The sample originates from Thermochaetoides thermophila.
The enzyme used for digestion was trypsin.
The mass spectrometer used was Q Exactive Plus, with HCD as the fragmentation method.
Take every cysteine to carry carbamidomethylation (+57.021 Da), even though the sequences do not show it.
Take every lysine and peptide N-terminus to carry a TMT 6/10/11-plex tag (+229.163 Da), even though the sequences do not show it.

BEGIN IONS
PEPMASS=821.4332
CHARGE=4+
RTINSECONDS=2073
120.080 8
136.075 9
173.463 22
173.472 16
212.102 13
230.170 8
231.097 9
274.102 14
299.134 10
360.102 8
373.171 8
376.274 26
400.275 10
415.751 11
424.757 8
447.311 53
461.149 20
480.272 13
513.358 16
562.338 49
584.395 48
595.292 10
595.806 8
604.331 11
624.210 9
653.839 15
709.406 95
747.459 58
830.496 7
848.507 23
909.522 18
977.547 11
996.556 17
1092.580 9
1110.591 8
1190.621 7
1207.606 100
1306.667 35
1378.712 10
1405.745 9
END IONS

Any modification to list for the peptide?
No, none.

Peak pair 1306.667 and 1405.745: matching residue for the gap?
They sit 99.078 apart, and that matches valine (V) (residue mass 99.068).

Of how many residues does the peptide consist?
Number of residues: 27.

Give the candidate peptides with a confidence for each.
GILAYTEDDVVSADLLGNPNSSIFDAK
Reliability: 99%

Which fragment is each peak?
mz,ion
120.080,imm F
136.075,imm Y
212.102,int NP
230.170,tag ion
231.097,int TE
274.102,int SAD
299.134,int PNS
360.102,int EDD
373.171,int VSAD
376.274,y(1)
400.275,b(2)
447.311,y(2)
461.149,int TEDD
513.358,b(3)
562.338,y(3)
584.395,b(4)
604.331,y(9)²⁺
709.406,y(4)
747.459,b(5)
830.496,b(6)-H2O
848.507,b(6)
909.522,y(6)
977.547,b(7)
996.556,y(7)
1092.580,b(8)
1110.591,y(8)
1190.621,y(9)-NH3
1207.606,b(9)
1306.667,b(10)
1378.712,y(11)
1405.745,b(11)

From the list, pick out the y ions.
y1, y2, y3, y4, y6, y7, y8, y9 and y11.

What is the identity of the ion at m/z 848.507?
Assignment for m/z 848.507: b(6), i.e. the first 6 residues (GILAYT), charge 1+.

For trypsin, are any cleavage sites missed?
No, none.

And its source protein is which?
Glyceraldehyde-3-phosphate dehydrogenase (CTHT_0004880, G0RXZ8, Chaetomium thermophilum), residues 271 to 297.